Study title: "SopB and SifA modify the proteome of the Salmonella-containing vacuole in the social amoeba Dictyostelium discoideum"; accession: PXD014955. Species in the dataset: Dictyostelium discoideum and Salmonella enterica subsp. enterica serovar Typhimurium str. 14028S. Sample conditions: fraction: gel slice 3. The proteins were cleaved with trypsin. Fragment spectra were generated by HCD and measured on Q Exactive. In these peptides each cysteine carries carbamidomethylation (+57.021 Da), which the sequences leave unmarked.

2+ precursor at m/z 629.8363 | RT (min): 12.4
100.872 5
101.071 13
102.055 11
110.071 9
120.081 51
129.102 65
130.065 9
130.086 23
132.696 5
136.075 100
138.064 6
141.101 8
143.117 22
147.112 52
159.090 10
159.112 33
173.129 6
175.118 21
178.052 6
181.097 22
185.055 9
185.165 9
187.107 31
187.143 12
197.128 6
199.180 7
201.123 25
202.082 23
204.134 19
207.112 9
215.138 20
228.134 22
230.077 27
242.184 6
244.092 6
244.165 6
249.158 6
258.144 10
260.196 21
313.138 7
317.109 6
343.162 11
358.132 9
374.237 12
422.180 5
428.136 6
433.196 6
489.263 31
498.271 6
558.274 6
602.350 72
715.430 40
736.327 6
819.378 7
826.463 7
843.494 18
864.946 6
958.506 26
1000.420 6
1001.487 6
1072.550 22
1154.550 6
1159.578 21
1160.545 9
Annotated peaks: 147.112 y(1) +K | 260.196 y(2) +L | 374.237 y(3) +N | 489.263 y(4) +D | 602.350 y(5) +L | 715.430 y(6) +I | 843.494 y(7) +Q | 958.506 y(8) +D | 1072.550 y(9) +N | 1159.578 y(10) +S | 187.107 b(2) +VS | 129.102 y(1)-H2O | 130.086 y(1)-NH3 | 242.184 y(2)-H2O | 826.463 y(7)-NH3 | 159.112 a(2) | 317.109 internal SND | 358.132 internal NDQ | 101.071 imm. Q
Peptide matches:
1) VSNDQILDNLK	99%
Mods: none
Formula: C53H91N15O20
Precursor error: +1.2 ppm
Explained intensity: 46%
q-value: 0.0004
Residues the ladder does not order: none